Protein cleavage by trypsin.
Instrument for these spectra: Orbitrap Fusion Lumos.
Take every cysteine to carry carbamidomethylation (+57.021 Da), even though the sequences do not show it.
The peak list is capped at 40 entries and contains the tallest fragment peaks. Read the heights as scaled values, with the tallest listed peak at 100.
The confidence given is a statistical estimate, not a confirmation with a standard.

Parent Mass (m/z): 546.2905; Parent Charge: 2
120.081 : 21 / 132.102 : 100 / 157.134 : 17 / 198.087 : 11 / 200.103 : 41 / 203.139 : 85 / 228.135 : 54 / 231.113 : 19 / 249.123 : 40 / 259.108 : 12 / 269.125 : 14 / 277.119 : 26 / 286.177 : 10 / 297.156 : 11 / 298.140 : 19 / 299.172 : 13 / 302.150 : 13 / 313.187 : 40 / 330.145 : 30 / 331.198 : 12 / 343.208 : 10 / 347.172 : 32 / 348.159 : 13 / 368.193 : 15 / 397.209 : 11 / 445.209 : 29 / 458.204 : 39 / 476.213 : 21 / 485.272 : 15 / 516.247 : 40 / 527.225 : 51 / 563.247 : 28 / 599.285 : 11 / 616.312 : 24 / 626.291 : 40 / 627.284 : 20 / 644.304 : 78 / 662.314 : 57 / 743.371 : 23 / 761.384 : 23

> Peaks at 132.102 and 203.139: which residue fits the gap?
The gap is 71.037, which matches alanine (A), residue mass 71.037.

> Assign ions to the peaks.
132.102 = y1 +L; 203.139 = y2 +A; 331.198 = y3 +Q; 277.119 = b2 +EF; 348.159 = b3 +A; 476.213 = b4 +Q; 563.247 = b5 +S; 662.314 = b6 +V; 761.384 = b7 +V; 313.187 = y3-H2O; 259.108 = b2-H2O; 330.145 = b3-H2O; 458.204 = b4-H2O; 644.304 = b6-H2O; 743.371 = b7-H2O; 249.123 = a2; 200.103 = internal AQ; 228.135 = internal VQ; 286.177 = internal SVV; 299.172 = internal VQA; 347.172 = internal FAQ; 120.081 = immonium F

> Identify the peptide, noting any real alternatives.
EFAQSVVQAL
ID confidence: 99%
Alternatives: nothing close

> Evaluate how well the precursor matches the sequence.
Theory gives m/z 546.2902; the error is then +0.5 ppm.

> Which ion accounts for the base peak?
m/z 132.102 = y1; the last residue (L), charge 1+.